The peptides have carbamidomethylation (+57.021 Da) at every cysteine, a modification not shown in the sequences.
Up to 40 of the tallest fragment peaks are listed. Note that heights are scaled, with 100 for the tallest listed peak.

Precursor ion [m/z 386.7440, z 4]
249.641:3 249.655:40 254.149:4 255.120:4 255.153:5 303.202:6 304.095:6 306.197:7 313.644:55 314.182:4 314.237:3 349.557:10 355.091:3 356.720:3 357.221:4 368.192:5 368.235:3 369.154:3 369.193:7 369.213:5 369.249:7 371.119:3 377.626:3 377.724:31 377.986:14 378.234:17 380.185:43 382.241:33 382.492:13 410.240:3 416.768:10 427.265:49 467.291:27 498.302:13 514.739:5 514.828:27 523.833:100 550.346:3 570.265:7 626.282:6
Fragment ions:
416.768  y7++
467.291  y8++
523.833  y9++
349.557  y9+++
314.182  b3
427.265  b4
498.302  b5
249.655  b5++
306.197  b6++
356.720  b7++
514.828  y9-H2O++
550.346  y10-H2O++
410.240  b4-NH3
382.241  precursor-H2O++++
382.492  precursor-H2O++++ isotope
First choice: KANLALTPKISIKF (good, 90%)
Modified residues: none; Theoretical neutral mass: 1542.9497 Da; Precursor mass error: -1.8 ppm; Backbone bonds with an ion: 5 of 13; Organism: Chlamydomonas reinhardtii; Measured neutral mass: 1542.947 Da; Residues the ladder does not order: K1-N3, P8-F14

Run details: Organism(s): Chlamydomonas reinhardtii. Recorded for this sample: run type: fraction series; strain: UTEX 90; material: whole-cell native extract; treatment: DSSO crosslinking (0.5 mM, 1 hour); extract: size exclusion chromatography fraction of native extract; fraction: SEC fraction 6. The protease here was chymotrypsin. The peptide ions were fragmented by CID; the mass spectrometer was Orbitrap Fusion Lumos.